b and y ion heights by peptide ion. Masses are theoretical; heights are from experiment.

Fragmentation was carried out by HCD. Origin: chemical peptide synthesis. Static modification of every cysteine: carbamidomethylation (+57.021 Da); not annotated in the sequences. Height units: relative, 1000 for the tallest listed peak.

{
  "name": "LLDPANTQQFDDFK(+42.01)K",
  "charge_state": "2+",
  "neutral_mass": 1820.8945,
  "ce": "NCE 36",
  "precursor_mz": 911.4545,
  "mass_to_charge": [147.11, 227.18, 317.22, 342.20, 439.26, 464.29, 510.29, 579.31, 694.34, 725.38, 740.86, 841.41, 969.47, 1097.53, 1198.57, 1312.62, 1383.65, 1480.71, 1595.73],
  "ab": [280, 330, 1000, 360, 20, 660, 60, 600, 510, 20, 130, 660, 370, 150, 380, 300, 120, 220, 20],
  "ion": ["y1", "b2", "y2", "b3", "b4", "y3", "b5", "y4", "y5", "b7", "y12++", "y6", "y7", "y8", "y9", "y10", "y11", "y12", "y13"]
}

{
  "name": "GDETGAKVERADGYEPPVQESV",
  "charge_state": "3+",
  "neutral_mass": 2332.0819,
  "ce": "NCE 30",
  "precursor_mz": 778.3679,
  "mass_to_charge": [118.09, 173.06, 205.12, 302.10, 334.16, 403.15, 444.21, 462.22, 531.20, 615.29, 643.80, 658.34, 725.33, 755.39, 758.37, 789.86, 838.38, 886.91, 887.41, 936.44, 1000.47, 1043.51, 1064.99, 1108.51, 1114.55, 1229.58, 1449.66, 1578.70],
  "ab": [110, 20, 300, 20, 70, 20, 100, 60, 30, 40, 20, 20, 110, 220, 20, 1000, 360, 110, 120, 610, 230, 10, 120, 20, 10, 30, 20, 120],
  "ion": ["y1", "b2", "y2", "b3", "y3", "b4", "b9++", "y4", "b6", "b12++", "b13++", "y6", "b14++", "y7", "b8", "b15++", "b16++", "b17++", "b9", "b18++", "b19++", "b10", "b20++", "b21++", "b11", "b12", "b14", "b15"]
}

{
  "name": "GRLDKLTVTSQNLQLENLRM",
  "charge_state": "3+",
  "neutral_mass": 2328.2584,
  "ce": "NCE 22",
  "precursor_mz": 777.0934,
  "mass_to_charge": [657.36, 662.33, 713.90, 775.41, 777.93, 903.47],
  "ab": [333, 333, 667, 667, 1000, 667],
  "ion": ["b12++", "y5", "b13++", "y6", "b14++", "y7"]
}

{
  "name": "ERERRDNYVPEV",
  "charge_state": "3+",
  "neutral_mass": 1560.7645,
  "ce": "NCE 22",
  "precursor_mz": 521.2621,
  "mass_to_charge": [118.09, 247.13, 344.18, 421.71, 443.25, 478.74, 560.27, 574.30, 609.80, 658.33, 722.85],
  "ab": [210, 11, 526, 147, 11, 21, 42, 11, 1000, 21, 621],
  "ion": ["y1", "y2", "y3", "b6++", "y4", "b7++", "b8++", "y9++", "b9++", "b10++", "b11++"]
}